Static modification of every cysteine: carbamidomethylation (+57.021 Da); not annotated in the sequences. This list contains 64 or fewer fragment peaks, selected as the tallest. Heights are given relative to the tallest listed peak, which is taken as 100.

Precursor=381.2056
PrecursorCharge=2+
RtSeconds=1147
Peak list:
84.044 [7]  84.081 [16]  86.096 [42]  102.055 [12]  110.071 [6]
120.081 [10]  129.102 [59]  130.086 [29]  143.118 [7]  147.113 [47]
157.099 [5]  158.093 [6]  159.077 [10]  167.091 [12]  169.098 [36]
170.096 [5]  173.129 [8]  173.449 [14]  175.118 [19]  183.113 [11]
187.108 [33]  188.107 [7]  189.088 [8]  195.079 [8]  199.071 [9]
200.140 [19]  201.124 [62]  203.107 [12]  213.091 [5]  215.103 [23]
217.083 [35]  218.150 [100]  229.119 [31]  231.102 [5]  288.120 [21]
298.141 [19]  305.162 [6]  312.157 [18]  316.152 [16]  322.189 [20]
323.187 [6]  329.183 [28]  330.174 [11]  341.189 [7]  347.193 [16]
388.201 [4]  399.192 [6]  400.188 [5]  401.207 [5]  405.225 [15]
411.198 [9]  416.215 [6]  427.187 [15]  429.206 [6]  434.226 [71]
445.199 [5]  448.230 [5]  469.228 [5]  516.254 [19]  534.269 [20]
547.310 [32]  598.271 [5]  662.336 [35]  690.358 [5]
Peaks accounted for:
* 84.044 = imm. E-H2O
* 84.081 = imm. K-NH3
* 86.096 = imm. L/I
* 102.055 = imm. E
* 129.102 = y1-H2O+
* 130.086 = y1-NH3+
* 147.113 = y1+
* 187.108 = a2+
* 189.088 = internal SE-CO
* 199.071 = internal SE-H2O
* 200.140 = y2-H2O+
* 201.124 = y2-NH3+
* 215.103 = b2+
* 217.083 = internal SE
* 218.150 = y2+
* 229.119 = internal DI
* 288.120 = internal SEA
* 298.141 = internal DIS-H2O
* 316.152 = internal DIS
* 329.183 = y3-H2O+
* 347.193 = y3+
* 401.207 = internal ISEA
* 416.215 = y4-H2O+
* 434.226 = y4+
* 547.310 = y5+
* 662.336 = y6+
What it could be:
1) VDISEAK (0.99)
Chemical formula: C32H56N8O13
Monoisotopic mass: 760.3967 Da
Error: -0.0 ppm
Share of listed intensity explained: 67%
Bond coverage: 6 of 6
Taxon: Fusobacterium nucleatum
Neutral mass: 760.397 Da

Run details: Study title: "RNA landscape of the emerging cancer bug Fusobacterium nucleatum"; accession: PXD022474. Sampled organism(s): Fusobacterium nucleatum subsp. nucleatum ATCC 23726. Recorded for this sample: strain: ATCC 23726. Digest: trypsin. The instrument was Orbitrap Fusion, and the fragmentation method was HCD.